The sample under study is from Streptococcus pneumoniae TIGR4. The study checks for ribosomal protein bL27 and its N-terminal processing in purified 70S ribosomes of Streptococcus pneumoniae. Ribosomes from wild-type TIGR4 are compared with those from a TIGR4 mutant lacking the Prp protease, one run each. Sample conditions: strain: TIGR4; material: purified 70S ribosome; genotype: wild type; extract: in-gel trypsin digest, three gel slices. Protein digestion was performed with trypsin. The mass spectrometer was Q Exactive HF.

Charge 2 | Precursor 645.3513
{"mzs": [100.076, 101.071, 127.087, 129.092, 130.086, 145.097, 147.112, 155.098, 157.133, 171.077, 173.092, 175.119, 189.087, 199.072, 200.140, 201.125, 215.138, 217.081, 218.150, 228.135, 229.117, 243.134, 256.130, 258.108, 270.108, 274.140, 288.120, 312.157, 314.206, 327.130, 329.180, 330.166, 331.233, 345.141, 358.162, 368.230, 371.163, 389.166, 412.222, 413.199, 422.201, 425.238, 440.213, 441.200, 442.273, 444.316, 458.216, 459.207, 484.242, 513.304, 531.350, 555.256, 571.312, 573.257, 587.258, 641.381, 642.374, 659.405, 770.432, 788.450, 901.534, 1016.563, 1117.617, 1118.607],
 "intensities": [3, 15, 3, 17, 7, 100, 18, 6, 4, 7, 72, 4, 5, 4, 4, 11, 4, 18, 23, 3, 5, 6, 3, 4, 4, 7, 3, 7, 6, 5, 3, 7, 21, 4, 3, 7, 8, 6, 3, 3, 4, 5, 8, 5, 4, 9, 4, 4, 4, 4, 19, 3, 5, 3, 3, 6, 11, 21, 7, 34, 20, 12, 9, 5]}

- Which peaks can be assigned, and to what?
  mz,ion
101.071,imm(Q)
130.086,y1-NH3
145.097,a2
147.112,y1
173.092,b2
189.087,internal TD-CO
199.072,internal TD-H2O
200.140,y2-H2O
201.125,y2-NH3
215.138,internal LE-CO
217.081,internal TD
218.150,y2
229.117,internal DL
243.134,internal LE
256.130,b3-H2O
258.108,internal EQ
270.108,internal ATD-H2O
274.140,b3
288.120,internal ATD
312.157,internal TDL-H2O
314.206,y3-NH3
327.130,internal EQS-H2O
329.180,internal QSL
330.166,internal TDL
331.233,y3
345.141,internal EQS
358.162,internal DLE
389.166,b4
444.316,y4
459.207,internal TDLE
484.242,b5-H2O
531.350,y5
659.405,y6
788.450,y7
901.534,y8
1016.563,y9
1117.617,y10

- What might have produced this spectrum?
  TATDLEQSLLAK
ID confidence: confident

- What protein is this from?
  Cd(2+)-exporting ATPase (SP_2101, A0A0H2US09), residues 181 to 192.

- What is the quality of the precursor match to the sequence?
  Since the calculated m/z is 645.3510, the error works out to +0.5 ppm.